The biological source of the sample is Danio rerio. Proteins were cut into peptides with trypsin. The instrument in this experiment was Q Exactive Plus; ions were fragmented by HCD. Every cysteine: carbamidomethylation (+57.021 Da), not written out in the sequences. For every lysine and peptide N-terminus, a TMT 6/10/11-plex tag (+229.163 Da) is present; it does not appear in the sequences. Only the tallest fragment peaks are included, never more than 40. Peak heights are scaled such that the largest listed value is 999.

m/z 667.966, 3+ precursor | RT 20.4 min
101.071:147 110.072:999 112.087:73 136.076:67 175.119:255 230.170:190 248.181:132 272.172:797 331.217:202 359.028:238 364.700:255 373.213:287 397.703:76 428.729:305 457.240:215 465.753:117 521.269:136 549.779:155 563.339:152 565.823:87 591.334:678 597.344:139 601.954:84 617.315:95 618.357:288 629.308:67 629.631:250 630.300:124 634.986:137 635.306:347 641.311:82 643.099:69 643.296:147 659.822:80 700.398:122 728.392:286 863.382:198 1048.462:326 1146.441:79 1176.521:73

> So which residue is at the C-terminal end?
The residue is arginine (R).

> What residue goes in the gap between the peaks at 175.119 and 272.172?
The residue mass of proline (P) is 97.053, which matches the gap of 97.053.

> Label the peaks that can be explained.
175.119 is y1 +R | 272.172 is y2 +P | 1146.441 is y10 | 331.217 is b1 +T | 591.334 is b3 +PY | 728.392 is b4 +H | 364.700 is b4(2+) | 428.729 is b5(2+) +Q | 457.240 is b6(2+) +G | 521.269 is b7(2+) +Q | 549.779 is b8(2+) +G | 659.822 is b10(2+) +YG | 643.296 is y6-H3PO4 | 863.382 is y8-H3PO4 | 1048.462 is y10-H3PO4 | 1176.521 is y11-H3PO4 | 563.339 is a3 | 700.398 is a4 | 635.306 is precursor-H3PO4(3+) | 101.071 is imm(Q) | 110.072 is imm(H) | 112.087 is imm(R-NH3) | 136.076 is imm(Y) | 230.170 is whole tag

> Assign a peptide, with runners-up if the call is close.
TPYHQGQGYGMNS(ph)PR
ID confidence: 0.99

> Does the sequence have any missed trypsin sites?
There are none.

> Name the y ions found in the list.
y1, y2 and y10.

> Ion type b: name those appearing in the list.
b1, b3, b4, b5, b6, b7, b8 and b10.